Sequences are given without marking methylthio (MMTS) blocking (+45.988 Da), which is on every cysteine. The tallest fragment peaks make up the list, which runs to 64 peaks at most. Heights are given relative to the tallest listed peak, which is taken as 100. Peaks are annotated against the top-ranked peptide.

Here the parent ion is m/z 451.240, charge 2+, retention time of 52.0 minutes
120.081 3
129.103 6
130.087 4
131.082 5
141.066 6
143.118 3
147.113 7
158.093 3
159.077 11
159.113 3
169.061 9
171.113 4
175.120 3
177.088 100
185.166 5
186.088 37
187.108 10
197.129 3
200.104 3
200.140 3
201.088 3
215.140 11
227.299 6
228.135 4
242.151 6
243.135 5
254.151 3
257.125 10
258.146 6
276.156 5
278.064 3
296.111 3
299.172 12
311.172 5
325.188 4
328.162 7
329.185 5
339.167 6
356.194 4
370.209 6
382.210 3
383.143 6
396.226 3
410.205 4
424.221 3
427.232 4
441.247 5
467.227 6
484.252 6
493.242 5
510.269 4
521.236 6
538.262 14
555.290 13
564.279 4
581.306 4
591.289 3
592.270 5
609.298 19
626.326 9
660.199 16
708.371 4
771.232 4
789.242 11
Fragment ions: y2 +SA at 177.09, y3 +V at 276.16, b2 +AN at 186.09, b3 +L at 299.17, b4 +G at 356.19, b5 +Q at 484.25, b6 +A at 555.29, b7 +A at 626.33, y2-H2O at 159.08, y3-H2O at 258.15, y4-H2O at 329.19, b2-NH3 at 169.06, b4-NH3 at 339.17, b5-NH3 at 467.23, b6-NH3 at 538.26, b7-NH3 at 609.30, b8-NH3 at 708.37, a2 at 158.09, internal-LG-CO at 143.12, internal-VS-CO at 159.11, internal-LG at 171.11, internal-VS at 187.11, internal-QA at 200.10, internal-NL-CO at 200.14, internal-NL at 228.14, internal-AAV at 242.15, internal-GQA at 257.13, internal-GQAA at 328.16, internal-LGQA at 370.21
Candidates:
* ANLGQAAVSA, probability 98%
PTMs: none; Chemical formula: C37H64N12O14; Monoisotopic mass: 900.4665 Da; Intensity explained: 65%; Bond coverage: 7 of 9; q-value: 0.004; Measured neutral mass: 900.465 Da

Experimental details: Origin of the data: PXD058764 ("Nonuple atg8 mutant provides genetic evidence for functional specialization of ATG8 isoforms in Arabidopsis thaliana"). Taxonomy: Arabidopsis thaliana. Conditions of this sample: strain: Col-0; material: seedlings, 7-day-old; extract: streptavidin pull-down of biotinylated proteins, on-bead trypsin digest. Proteolytic enzyme: trypsin. Fragment spectra were generated by HCD and measured on Orbitrap Exploris 480.